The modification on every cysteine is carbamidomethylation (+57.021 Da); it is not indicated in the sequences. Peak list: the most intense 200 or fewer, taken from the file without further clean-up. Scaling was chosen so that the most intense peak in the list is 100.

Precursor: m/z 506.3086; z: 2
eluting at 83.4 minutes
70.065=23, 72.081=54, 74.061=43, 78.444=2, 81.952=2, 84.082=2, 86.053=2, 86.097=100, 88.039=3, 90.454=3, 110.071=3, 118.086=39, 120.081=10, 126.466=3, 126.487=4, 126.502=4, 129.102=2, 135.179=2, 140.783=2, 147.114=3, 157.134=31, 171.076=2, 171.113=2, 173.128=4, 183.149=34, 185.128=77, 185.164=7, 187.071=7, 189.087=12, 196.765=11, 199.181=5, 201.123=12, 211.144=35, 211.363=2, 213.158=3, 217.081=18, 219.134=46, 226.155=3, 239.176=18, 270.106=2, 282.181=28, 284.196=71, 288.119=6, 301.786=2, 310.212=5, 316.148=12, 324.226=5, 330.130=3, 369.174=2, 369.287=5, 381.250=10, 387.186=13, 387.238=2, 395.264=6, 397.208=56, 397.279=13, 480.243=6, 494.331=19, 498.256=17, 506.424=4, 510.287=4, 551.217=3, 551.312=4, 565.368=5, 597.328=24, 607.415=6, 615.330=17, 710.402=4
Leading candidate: IAVLPIADTV
How sure: 99%
Modifications: none; Theoretical neutral mass: 1010.6012 Da; Mass error: +1.4 ppm; Matched intensity: 87%; Species: Sordaria macrospora; Measured neutral mass: 1010.603 Da; Residues the ladder does not order: I1-A2, A7-D8
Fragment assignments: 70.065 -> Imm-P, 72.081 -> Imm-V, 74.061 -> Imm-T, 86.097 -> Imm-L/I, 88.039 -> Imm-D, 118.086 -> y(1), 157.134 -> a(2), 171.113 -> AV internal, 183.149 -> LP-28 internal, 185.128 -> b(2), 185.164 -> VL-28 internal, 187.071 -> AD internal, 189.087 -> DT-28 internal, 201.123 -> y(2)-18, 211.144 -> LP internal, 213.158 -> VL internal, 217.081 -> DT internal, 219.134 -> y(2), 270.106 -> ADT-18 internal, 282.181 -> PIA internal, 284.196 -> b(3), 288.119 -> ADT internal, 310.212 -> VLP internal, 316.148 -> y(3)-18, 324.226 -> LPI internal, 369.287 -> a(4), 381.250 -> AVLP internal, 387.186 -> y(4)-18, 395.264 -> LPIA internal, 397.208 -> PIAD internal, 397.279 -> b(4), 494.331 -> b(5), 498.256 -> PIADT internal, 597.328 -> y(6)-18, 607.415 -> b(6), 615.330 -> y(6), 710.402 -> y(7)-18

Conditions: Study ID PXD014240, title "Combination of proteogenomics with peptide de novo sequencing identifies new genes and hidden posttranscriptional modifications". Material from Sordaria macrospora was analysed. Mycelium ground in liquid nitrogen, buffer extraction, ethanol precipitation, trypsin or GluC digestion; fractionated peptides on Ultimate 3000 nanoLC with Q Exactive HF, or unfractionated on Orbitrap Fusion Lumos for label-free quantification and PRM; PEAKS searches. Sample details: strain: R19027 (wild type); genotype: wild type; genome: PRJNA391581; material: mycelium; time: 7 days; medium: BMM liquid medium; method: trypsin digestion, pH 8. Proteins were proteolysed with trypsin.